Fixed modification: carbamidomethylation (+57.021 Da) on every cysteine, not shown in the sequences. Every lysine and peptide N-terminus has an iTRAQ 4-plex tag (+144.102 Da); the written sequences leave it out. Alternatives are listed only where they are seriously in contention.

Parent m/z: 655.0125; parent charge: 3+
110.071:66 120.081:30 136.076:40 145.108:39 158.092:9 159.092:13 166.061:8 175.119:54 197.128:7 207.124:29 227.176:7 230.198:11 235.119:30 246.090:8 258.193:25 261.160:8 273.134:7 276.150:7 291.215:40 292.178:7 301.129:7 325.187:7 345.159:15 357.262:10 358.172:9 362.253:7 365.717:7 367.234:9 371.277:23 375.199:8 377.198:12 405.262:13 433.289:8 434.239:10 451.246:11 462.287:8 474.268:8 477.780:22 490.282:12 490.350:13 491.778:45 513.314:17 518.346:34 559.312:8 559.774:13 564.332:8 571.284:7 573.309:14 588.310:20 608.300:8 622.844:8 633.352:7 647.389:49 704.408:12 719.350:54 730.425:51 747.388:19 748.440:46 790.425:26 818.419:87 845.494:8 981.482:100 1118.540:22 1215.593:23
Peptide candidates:
1. LLFETPHYVMNVAER: 0.99
Chemical formula: C87[13C]3H139N22[15N]O24S | Calculated monoisotopic mass: 1962.0155 Da | Cleavages seen: 13 of 14 | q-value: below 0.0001 | Residues whose order the peaks leave open: A13-E14
Assignments:
110.071 66 immonium H
120.081 30 immonium F
136.076 40 immonium Y
145.108 39 whole tag
158.092 9 y1-NH3
159.092 13 n/a
166.061 8 n/a
175.119 54 y1
197.128 7 n/a
207.124 29 int(PH-CO)
227.176 7 n/a
230.198 11 a1
235.119 30 int(PH)
246.090 8 int(MN)
258.193 25 b1
261.160 8 int(LF)
273.134 7 int(HY-CO)
276.150 7 n/a
291.215 40 n/a
292.178 7 n/a
301.129 7 int(HY)
325.187 7 n/a
345.159 15 int(VMN)
357.262 10 n/a
358.172 9 y3-NH3
362.253 7 n/a
365.717 7 n/a
367.234 9 n/a
371.277 23 b2
375.199 8 y3
377.198 12 n/a
405.262 13 n/a
433.289 8 n/a
434.239 10 n/a
451.246 11 n/a
462.287 8 n/a
474.268 8 y4
477.780 22 n/a
490.282 12 n/a
490.350 13 a3
491.778 45 b7²⁺
513.314 17 n/a
518.346 34 b3
559.312 8 n/a
559.774 13 y9²⁺
564.332 8 n/a
571.284 7 y5-NH3
573.309 14 b8²⁺
588.310 20 y5
608.300 8 y10²⁺
622.844 8 b9²⁺
633.352 7 n/a
647.389 49 b4
704.408 12 n/a
719.350 54 y6
730.425 51 b5-H2O
747.388 19 n/a
748.440 46 b5
790.425 26 n/a
818.419 87 y7
845.494 8 b6
981.482 100 y8
1118.540 22 y9
1215.593 23 y10

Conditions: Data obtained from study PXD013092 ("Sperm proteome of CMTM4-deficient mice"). The sample was sourced from Mus musculus. Experimental condition: material: sperm; itraq mix: Cmtm4 knockout and wild type. The protein sample was treated with trypsin for digestion. Analysis was carried out on Q Exactive.